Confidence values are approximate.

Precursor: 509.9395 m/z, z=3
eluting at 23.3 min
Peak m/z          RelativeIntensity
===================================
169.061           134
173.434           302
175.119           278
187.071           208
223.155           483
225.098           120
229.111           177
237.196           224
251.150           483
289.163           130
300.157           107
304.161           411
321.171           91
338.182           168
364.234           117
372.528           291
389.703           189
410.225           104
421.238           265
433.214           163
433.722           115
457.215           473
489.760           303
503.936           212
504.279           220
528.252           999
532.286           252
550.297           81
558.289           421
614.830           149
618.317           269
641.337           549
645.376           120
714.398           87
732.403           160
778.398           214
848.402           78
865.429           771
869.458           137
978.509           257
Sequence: EGLLHISHIAH(+15.99)ER
Confidence in the match: 0.90
Monoisotopic mass: 1526.7954 Da
Mass error: +0.8 ppm
Intensity explained: 82%
Bond coverage: 11 of 12
From protein: Polyribonucleotide nucleotidyltransferase (pnp, Q18BI4)
Protein positions: 648-660
Precursor neutral mass: 1526.797 Da
Order not shown by the fragments: E1-G2
Annotated peaks: [(175.119, "y1"), (304.161, "y2"), (457.215, "y3"), (229.111, "y3^2"), (528.252, "y4"), (641.337, "y5"), (321.171, "y5^2"), (778.398, "y6"), (389.703, "y6^2"), (865.429, "y7"), (433.214, "y7^2"), (978.509, "y8"), (489.760, "y8^2"), (558.289, "y9^2"), (614.830, "y10^2"), (410.225, "y10^3"), (187.071, "b2"), (300.157, "b3"), (550.297, "b5"), (848.402, "y7-NH3"), (169.061, "b2-H2O"), (532.286, "b5-H2O"), (645.376, "b6-H2O"), (732.403, "b7-H2O"), (869.458, "b8-H2O"), (503.936, "precursor-H2O^3"), (223.155, "internal LH-CO"), (225.098, "internal SH"), (251.150, "internal LH"), (338.182, "internal HIS"), (364.234, "internal LLH")]

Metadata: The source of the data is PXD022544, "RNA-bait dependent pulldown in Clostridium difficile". Material from Clostridioides difficile 630 was analysed. Experimental condition: strain: 630; material: cell lysate; extract: RNA-bait pull-down eluate (streptavidin beads). Digest: trypsin. Data were collected with HCD fragmentation on Orbitrap Fusion.